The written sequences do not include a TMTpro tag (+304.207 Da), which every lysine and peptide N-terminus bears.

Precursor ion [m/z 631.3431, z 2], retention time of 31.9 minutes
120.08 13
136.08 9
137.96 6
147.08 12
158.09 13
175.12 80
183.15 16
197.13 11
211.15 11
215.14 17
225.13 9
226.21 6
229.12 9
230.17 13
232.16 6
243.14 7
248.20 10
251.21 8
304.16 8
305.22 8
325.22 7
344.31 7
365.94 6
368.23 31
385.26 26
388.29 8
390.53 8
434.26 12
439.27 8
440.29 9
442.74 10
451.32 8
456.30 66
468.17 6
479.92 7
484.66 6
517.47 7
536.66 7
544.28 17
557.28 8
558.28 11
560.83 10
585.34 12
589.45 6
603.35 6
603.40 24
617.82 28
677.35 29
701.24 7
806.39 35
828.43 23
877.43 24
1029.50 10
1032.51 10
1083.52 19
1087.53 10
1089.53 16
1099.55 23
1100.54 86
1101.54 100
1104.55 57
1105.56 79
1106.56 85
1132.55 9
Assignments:
y1-NH3	158.09
y1	175.12
tag ion	305.22
y3-NH3	368.23
y3	385.26
b1	434.26
y4-NH3	439.27
y4	456.30
y5	585.34
b3	677.35
b4	806.39
y7	828.43
b5	877.43
Proposed sequence: ENEEAPLR
Probability correct: 98%
Modifications: only the fixed ones
Calculated mass: 1260.6635 Da
From protein: Insulin-like growth factor-binding protein 6 (Igfbp6, P47880)
Protein's organism: Mus musculus
Residues the ladder does not order: N2-E3, P6-L7

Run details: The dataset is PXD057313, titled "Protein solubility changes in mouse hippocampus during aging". Taxon: Mus musculus. Recorded for this sample: run type: fraction series; material: hippocampus; fraction: 7. Protease used: trypsin. MS instrument: Orbitrap Exploris 480 | fragmentation: HCD.